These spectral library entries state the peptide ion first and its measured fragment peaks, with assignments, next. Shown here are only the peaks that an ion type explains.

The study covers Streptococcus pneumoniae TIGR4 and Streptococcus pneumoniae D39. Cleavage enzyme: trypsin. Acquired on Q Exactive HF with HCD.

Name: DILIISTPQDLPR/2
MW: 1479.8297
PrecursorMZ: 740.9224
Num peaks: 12
199.180 176 int. IL-CO
201.123 677 a2
227.174 172 int. IL
229.118 999 b2
342.205 887 b3
385.253 360 y3
455.286 230 b4
725.387 424 y6
826.429 129 y7
913.465 618 y8
1026.556 874 y9
1139.622 193 y10
Reliability: 0.99

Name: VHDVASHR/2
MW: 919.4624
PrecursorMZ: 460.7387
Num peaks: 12
72.082 179 immonium V
110.072 999 immonium H
175.119 652 y1
209.140 401 a2
237.135 868 b2
253.093 333 int. HD
258.147 217 int. VAS
352.159 273 b3
411.201 996 y7++
470.254 289 y4
569.319 413 y5
684.338 736 y6
Reliability: 0.99

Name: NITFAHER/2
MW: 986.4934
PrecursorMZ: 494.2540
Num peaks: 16
74.062 63 immonium T
86.097 379 immonium L/I
87.056 98 a1
102.055 53 immonium E
110.073 76 immonium H
120.081 61 immonium F
175.120 277 y1
200.139 999 a2
228.136 150 b2
304.164 105 y2
330.167 52 y5++
424.194 54 y3-NH3
441.226 126 y3
512.257 201 y4
659.323 168 y5
760.379 276 y6
Reliability: 0.99

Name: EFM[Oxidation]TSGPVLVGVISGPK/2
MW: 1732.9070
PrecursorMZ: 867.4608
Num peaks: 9
388.215 563 y4
406.141 686 b3-H2O
501.309 540 y5
657.397 999 y7
756.459 827 y8
869.532 675 y9
1065.656 702 y11
1122.688 765 y12
1209.698 398 y13
Reliability: 0.99